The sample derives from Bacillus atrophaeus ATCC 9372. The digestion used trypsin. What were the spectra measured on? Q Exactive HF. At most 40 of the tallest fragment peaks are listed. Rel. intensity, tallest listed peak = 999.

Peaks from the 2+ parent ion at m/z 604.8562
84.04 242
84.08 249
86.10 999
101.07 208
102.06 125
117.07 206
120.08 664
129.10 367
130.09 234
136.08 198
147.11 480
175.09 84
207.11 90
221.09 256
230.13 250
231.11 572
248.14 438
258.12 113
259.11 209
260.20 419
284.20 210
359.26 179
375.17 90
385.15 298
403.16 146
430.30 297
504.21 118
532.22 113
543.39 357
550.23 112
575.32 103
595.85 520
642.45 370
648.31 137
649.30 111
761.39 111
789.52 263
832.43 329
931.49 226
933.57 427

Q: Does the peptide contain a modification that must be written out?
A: No, none to report.

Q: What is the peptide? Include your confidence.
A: QFGSFVLAVLK
Est. probability: 0.99

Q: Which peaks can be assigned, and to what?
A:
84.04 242 imm. Q-NH3
84.08 249 imm. K-NH3
86.10 999 imm. L/I
101.07 208 a1
102.06 125 unassigned
117.07 206 unassigned
120.08 664 imm. F
129.10 367 y1-H2O
130.09 234 y1-NH3
136.08 198 unassigned
147.11 480 y1
175.09 84 unassigned
207.11 90 unassigned
221.09 256 unassigned
230.13 250 unassigned
231.11 572 unassigned
248.14 438 a2
258.12 113 b2-H2O
259.11 209 b2-NH3
260.20 419 y2
284.20 210 int. VLA
359.26 179 y3
375.17 90 unassigned
385.15 298 unassigned
403.16 146 b4-NH3
430.30 297 y4
504.21 118 unassigned
532.22 113 unassigned
543.39 357 y5
550.23 112 b5-NH3
575.32 103 unassigned
595.85 520 prec-H2O++
642.45 370 y6
648.31 137 b6-H2O
649.30 111 b6-NH3
761.39 111 b7-H2O
789.52 263 y7
832.43 329 b8-H2O
931.49 226 b9-H2O
933.57 427 y9

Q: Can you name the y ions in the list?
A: y1, y2, y3, y4, y5, y6, y7 and y9.

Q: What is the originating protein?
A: Permease (BATR1942_14865, A0ABM5M176), residues 46 to 56.

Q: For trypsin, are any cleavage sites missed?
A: None present.

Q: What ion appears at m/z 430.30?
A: That's y4 at m/z 430.30, in other words the last 4 residues (AVLK), charge 1+.